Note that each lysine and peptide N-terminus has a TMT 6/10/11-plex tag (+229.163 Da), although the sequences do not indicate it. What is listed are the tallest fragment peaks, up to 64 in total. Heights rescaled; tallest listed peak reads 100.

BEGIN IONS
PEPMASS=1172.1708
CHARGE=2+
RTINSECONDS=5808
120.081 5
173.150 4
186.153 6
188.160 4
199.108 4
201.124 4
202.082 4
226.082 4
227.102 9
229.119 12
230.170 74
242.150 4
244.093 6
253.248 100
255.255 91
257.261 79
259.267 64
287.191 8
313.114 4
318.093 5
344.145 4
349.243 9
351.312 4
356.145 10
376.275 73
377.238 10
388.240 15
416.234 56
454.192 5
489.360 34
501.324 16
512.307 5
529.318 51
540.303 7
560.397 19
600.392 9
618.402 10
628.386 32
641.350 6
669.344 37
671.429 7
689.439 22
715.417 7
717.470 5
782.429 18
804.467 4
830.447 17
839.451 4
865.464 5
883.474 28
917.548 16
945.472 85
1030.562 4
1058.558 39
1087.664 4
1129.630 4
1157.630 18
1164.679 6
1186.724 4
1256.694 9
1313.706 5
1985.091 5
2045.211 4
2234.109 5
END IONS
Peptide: GELVSDDLVVGIIDEAIK
Certainty: firm, 99%
Mods: only the fixed ones; Molecular formula: C99[13C]8H181N21[15N]2O34; Theoretical neutral mass: 2342.3350 Da; Share of listed intensity explained: 54%; Bond coverage: 17 of 17; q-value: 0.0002; Measured neutral mass: 2342.327 Da; Stretches of unproven order: none
Peak labels: 201.12 -> internal DL-CO | 229.12 -> internal DL | 230.17 -> cleaved tag | 287.19 -> b1 | 318.09 -> internal SDD | 344.15 -> internal DDL | 376.28 -> y1 | 388.24 -> a2 | 416.23 -> b2 | 489.36 -> y2 | 501.32 -> a3 | 529.32 -> b3 | 560.40 -> y3 | 600.39 -> a4 | 628.39 -> b4 | 671.43 -> y4-H2O | 689.44 -> y4 | 715.42 -> b5 | 804.47 -> y5 | 830.45 -> b6 | 917.55 -> y6 | 945.47 -> b7 | 1030.56 -> a8 | 1058.56 -> b8 | 1087.66 -> y8 | 1129.63 -> a9 | 1157.63 -> b9 | 1186.72 -> y9 | 1256.69 -> b10 | 1313.71 -> b11

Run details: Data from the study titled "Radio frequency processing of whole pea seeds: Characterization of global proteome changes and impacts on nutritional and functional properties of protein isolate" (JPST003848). Organism: Lathyrus oleraceus subsp. oleraceus. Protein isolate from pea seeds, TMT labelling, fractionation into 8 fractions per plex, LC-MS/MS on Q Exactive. Sample details: material: seed protein isolate. Peptides were produced with trypsin as the protease. Acquisition instrument: Q Exactive.